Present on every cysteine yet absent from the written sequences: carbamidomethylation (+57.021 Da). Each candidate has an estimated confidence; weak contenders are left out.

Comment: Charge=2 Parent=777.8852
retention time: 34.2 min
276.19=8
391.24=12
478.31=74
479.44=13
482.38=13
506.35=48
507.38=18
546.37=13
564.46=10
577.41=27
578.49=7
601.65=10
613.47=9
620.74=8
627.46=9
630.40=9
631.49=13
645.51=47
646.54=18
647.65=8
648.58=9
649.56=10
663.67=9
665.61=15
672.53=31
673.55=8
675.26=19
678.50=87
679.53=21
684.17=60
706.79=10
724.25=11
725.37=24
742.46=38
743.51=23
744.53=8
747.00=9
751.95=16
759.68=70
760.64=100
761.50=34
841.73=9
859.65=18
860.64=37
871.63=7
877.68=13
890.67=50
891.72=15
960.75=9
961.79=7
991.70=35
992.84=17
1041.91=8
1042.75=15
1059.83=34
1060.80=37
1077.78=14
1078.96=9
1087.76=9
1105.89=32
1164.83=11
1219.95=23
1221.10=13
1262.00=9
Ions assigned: 678.50: y6+; 478.31: y4+; 684.17: y12++; 890.67: y8+; 991.70: y9+; 1105.89: y10+; 577.41: y5+; 679.53: y6+ iso1; 859.65: b8-H2O+; 992.84: y9+ iso1; 891.72: y8+ iso1; 1077.78: b10+; 546.37: b5-H2O+; 479.44: y4+ iso1; 877.68: b8+; 391.24: y3+; 1164.83: b11+; 564.46: b5+; 1078.96: b10+ iso1; 1087.76: y10-H2O+; 276.19: y2+; 578.49: y5+ iso1
Shortlist:
1. STFNNTIVTVSDEK (confidence 0.99)
Modifications: none
Chemical formula: C66H107N17O26
Calculated monoisotopic mass: 1553.7573 Da
Explained intensity: 39%
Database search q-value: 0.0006
Source protein: Small ribosomal subunit protein uS11 (rpsK, Q6MSP8)
Neutral mass: 1553.756 Da
Termini: one end was not made by the enzyme

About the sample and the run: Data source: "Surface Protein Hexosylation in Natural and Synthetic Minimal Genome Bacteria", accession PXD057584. The study's record names Mycoplasmoides genitalium G37 and Mycoplasma mycoides subsp. capri str. GM12. Protease used: trypsin. Mass spectrometer used: LTQ Orbitrap Velos Pro. The fragment scans are low resolution (about ±0.5 m/z).